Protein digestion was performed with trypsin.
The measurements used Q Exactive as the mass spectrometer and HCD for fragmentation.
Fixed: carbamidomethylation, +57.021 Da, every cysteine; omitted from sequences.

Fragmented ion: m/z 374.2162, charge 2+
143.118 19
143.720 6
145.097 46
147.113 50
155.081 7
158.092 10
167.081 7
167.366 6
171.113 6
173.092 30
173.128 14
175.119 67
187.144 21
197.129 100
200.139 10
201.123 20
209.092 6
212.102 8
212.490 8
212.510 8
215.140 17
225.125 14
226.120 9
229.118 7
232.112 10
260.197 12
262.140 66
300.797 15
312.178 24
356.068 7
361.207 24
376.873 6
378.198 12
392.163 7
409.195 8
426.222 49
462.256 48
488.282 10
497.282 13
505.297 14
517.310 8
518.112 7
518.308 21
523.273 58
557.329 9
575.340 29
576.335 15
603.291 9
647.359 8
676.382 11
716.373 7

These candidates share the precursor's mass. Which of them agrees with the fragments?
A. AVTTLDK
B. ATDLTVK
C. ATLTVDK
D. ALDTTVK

C, namely ATLTVDK. The number of matched b and y ions is 4 for A, 4 for B, 7 for C and 2 for D.

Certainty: secure
Ion assignments:
145.097	a2
147.113	y1
155.081	b2-H2O
173.092	b2
262.140	y2
361.207	y3
462.256	y4
557.329	y5-H2O
575.340	y5
676.382	y6